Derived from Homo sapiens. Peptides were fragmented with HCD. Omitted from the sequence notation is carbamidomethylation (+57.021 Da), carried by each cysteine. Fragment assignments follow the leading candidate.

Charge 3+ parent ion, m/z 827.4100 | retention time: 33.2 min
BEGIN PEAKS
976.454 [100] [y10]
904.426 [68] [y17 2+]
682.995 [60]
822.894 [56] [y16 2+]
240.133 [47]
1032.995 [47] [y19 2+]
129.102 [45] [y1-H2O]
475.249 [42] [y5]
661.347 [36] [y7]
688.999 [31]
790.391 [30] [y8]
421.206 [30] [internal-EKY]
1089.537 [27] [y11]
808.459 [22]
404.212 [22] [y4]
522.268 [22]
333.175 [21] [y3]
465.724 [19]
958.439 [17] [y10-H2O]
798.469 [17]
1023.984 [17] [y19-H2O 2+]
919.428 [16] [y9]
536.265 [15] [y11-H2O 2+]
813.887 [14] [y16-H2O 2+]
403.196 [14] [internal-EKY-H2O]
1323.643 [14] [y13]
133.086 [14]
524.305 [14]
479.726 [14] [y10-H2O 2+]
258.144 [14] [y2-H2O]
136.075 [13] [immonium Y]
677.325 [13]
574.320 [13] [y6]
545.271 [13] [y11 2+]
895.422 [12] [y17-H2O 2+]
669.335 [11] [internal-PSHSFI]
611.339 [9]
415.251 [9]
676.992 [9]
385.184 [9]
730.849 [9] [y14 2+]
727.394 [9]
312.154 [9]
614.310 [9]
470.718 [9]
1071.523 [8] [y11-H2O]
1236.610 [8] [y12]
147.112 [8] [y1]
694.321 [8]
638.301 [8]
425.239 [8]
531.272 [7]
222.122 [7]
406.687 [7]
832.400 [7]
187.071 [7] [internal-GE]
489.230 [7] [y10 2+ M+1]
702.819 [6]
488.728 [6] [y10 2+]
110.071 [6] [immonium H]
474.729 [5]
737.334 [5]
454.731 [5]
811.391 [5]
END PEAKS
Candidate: SSIKEKYPSHSFIGEESVAAGEK [99%]
Modifications: none
Molecular formula: C109H170N28O38
Precursor mass error: -6.0 ppm
Explained intensity: 66%
Cleavages seen: 16 of 22
From protein: Inositol monophosphatase 1 (IMPA1, P29218)
Location: 56-78
Neutral mass: 2479.208 Da
Residues the ladder does not order: S1-K4, E5-K6, P8-S9, G21-E22